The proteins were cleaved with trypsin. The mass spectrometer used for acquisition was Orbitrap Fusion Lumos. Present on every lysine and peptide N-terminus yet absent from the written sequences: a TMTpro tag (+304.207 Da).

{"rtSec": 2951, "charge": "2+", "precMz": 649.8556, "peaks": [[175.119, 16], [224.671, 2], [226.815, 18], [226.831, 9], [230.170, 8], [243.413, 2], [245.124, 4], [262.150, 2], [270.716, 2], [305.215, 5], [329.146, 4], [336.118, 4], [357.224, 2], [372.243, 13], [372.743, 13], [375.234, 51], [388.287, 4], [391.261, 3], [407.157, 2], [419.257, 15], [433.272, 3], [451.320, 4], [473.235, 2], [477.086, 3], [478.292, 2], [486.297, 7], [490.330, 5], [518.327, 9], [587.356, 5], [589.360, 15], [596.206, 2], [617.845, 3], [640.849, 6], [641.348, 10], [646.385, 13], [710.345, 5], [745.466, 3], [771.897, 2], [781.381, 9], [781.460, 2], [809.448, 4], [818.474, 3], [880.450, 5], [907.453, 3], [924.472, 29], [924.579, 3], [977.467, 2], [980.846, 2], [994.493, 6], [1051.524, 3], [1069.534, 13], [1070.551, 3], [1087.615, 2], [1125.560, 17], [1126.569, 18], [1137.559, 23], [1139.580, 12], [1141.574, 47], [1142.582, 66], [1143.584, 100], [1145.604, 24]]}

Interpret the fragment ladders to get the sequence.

Precursor record: m/z 649.8556 | charge 2+ | neutral mass 1297.697 Da.

y series, read from the C-terminus, beginning at water plus a proton (19.018):
y1 175.119: +156.101 = R
y2 262.150: +87.031 = S
y3 375.234: +113.084 = L/I
y? 710.345: +335.111 = an unread stretch
y? 781.381: +71.036 = A
y? 880.450: +99.069 = V
From the final y ion to the whole peptide (MH+): 418.25 = N with the terminal +304.21

Starting from a proton (1.007), the b series reads from the N-terminus:
b1 419.257: +418.250 = N with the terminal +304.21
b2 518.327: +99.070 = V
b3 589.360: +71.033 = A
b4 646.385: +57.025 = G
b5 809.448: +163.063 = Y
b6 924.472: +115.024 = D
End of the b ladder to MH+ - H2O: 356.22 = an unread stretch

matched_peptide = NVAGYDLSR; calculated_mass = 1297.695 Da. The masses do not tell L from I, so that choice is not read from the ladders.

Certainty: confident
Peaks accounted for: 175.119 [y1], 245.124 [y2-NH3], 262.150 [y2], 305.215 [intact tag], 336.118 [internal-GYD], 357.224 [y3-H2O], 375.234 [y3], 391.261 [a1], 407.157 [internal-AGYD], 419.257 [b1], 473.235 [y4-NH3], 490.330 [a2], 518.327 [b2], 589.360 [b3], 640.849 [prec-H2O++], 646.385 [b4], 710.345 [y6], 781.381 [y7], 809.448 [b5], 880.450 [y8], 907.453 [b6-NH3], 924.472 [b6]